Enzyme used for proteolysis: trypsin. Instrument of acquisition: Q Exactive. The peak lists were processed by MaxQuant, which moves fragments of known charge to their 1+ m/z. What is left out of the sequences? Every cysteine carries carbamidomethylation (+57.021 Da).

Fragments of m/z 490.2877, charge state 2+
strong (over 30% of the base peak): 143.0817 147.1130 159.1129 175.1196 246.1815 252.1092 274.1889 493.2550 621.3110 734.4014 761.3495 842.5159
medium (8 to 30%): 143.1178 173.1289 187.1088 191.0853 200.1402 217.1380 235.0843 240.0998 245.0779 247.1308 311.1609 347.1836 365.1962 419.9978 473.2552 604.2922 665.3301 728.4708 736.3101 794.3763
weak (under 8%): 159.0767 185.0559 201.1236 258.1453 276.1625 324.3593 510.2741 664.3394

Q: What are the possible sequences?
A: HNIQQLVK
Confidence: 99%

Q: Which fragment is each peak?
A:
| m/z | ion |
|---|---|
| 147.1130 | y1 |
| 621.3110 | b5 |
| 734.4014 | b6 |
| 252.1092 | b2 |
| 246.1815 | y2 |
| 842.5159 | y7 |
| 493.2550 | b4 |
| 365.1962 | b3 |
| 247.1308 | b4^2 |
| 311.1609 | b5^2 |
| 728.4708 | y6 |
| 604.2922 | b5-NH3 |
| 235.0843 | b2-NH3 |
| 347.1836 | b3-H2O |